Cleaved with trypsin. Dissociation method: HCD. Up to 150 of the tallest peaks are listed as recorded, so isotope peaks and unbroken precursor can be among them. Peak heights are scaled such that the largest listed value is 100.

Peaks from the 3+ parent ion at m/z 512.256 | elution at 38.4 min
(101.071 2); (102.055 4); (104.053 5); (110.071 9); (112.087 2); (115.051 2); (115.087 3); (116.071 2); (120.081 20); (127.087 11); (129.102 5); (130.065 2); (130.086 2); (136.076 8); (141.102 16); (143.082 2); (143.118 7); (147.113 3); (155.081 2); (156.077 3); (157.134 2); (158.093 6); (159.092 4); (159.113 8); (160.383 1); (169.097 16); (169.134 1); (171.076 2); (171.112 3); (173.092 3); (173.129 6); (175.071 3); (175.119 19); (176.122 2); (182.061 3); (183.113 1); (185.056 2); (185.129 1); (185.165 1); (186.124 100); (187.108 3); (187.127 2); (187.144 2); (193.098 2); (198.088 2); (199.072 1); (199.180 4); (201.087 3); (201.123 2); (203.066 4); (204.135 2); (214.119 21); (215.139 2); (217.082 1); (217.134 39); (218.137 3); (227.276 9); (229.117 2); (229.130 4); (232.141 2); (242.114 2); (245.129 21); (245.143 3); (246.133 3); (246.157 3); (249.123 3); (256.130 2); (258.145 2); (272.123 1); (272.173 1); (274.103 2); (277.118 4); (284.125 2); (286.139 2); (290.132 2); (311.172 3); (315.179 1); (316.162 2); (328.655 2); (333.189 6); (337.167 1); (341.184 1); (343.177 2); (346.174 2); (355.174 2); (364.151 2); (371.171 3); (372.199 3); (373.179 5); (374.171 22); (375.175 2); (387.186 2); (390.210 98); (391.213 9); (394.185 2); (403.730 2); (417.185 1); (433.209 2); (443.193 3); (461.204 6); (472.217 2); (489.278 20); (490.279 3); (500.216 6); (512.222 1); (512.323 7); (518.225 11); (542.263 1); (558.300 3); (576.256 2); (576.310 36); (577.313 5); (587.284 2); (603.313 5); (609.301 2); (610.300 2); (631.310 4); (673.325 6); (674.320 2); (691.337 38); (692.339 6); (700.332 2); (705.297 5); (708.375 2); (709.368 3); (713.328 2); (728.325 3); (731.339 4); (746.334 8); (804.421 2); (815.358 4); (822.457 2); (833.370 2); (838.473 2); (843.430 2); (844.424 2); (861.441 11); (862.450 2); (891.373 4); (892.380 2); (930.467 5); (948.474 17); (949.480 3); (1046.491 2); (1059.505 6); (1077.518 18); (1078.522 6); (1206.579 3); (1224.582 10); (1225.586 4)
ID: NVPFESGIDSVGSAR
Est. probability: 99%
Formula: C65H103N19O24; Calculated mass: 1533.7423 Da; Share of listed intensity explained: 76%; Backbone bonds with an ion: 13 of 14
Assignments: imm. E 102.055, imm. R-NH3 112.087, imm. F 120.081, int GI-CO 143.118, y1-NH3 158.093, int SV-CO 159.113, int SV-H2O 169.097, int GI 171.112, int DS-CO 175.071, y1 175.119, y1 iso1 176.122, int DS-H2O 185.056, a2 186.124, int SV 187.108, a2 iso1 187.127, int ES-H2O 199.072, int ID-CO 201.123, int DS 203.066, b2 214.119, int ES 217.082, int PF-CO 217.134, int PF-CO iso1 218.137, int ID 229.117, y2-NH3 229.130, int PF 245.129, y5 2+ 245.143, int PF iso1 246.133, y2 246.157, int FE-CO 249.123, int SGI 258.145, int ESG 274.103, int FE 277.118, int GID 286.139, b3 311.172, y3-H2O 315.179, y3-NH3 316.162, y3 333.189, y7-H2O 2+ 337.167, y7 2+ 346.174, int FES 364.151, y4-H2O 372.199, y4-NH3 373.179, int PFE 374.171, int PFE iso1 375.175, int ESGI 387.186, y4 390.210, y4 iso1 391.213, int PFES 461.204, y5 489.278, y5 iso1 490.279, int PFESG 518.225, y6-H2O 558.300, y6 576.310, y6 iso1 577.313, b5 587.284, int PFESGI 631.310, y7-H2O 673.325, b6 674.320, y7 691.337, y7 iso1 692.339, b7-H2O 713.328, b7 731.339, y8 804.421, y9-H2O 843.430, y9 861.441, y9 iso1 862.450, y10-H2O 930.467, y10 948.474, y10 iso1 949.480, y11-H2O 1059.505, y11 1077.518, y11 iso1 1078.522, y12-H2O 1206.579, y12 1224.582, y12 iso1 1225.586